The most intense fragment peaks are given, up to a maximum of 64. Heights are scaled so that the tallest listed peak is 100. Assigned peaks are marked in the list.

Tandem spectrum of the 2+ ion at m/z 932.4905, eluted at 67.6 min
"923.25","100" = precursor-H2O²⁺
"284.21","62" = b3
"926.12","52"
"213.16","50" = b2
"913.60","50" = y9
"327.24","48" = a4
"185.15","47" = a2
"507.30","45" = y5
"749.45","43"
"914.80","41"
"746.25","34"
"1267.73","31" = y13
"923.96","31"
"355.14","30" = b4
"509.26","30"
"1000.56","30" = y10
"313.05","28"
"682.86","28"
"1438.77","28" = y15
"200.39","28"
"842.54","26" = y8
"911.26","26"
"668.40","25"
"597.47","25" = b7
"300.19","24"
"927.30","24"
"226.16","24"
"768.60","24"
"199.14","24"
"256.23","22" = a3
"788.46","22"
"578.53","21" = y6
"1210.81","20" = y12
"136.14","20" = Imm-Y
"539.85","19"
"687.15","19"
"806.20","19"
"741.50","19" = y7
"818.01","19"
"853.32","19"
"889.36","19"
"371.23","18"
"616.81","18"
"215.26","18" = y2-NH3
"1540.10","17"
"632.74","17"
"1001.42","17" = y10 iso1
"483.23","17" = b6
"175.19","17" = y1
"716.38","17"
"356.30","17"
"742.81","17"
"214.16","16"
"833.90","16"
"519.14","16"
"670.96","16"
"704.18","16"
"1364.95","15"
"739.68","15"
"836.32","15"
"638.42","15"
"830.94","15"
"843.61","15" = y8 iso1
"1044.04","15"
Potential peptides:
1. IVAAAGNGPLSATYAGFAGR, almost certain
Formula: C83H130N24O25; Monoisotopic mass: 1862.9639 Da; Precursor error: +1.4 ppm; Cleavages seen: 14 of 19; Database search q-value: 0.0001; Precursor neutral mass: 1862.966 Da

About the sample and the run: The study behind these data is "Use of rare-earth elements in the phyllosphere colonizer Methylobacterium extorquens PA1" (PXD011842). Material from Methylorubrum extorquens PA1 was analysed. Recorded for this sample: strain: PA1; material: bacterial cells; setting: in planta (Arabidopsis thaliana phyllosphere). The proteins were cleaved with trypsin. Measured on Orbitrap Fusion (HCD). The fragment scans are low resolution (about ±0.5 m/z).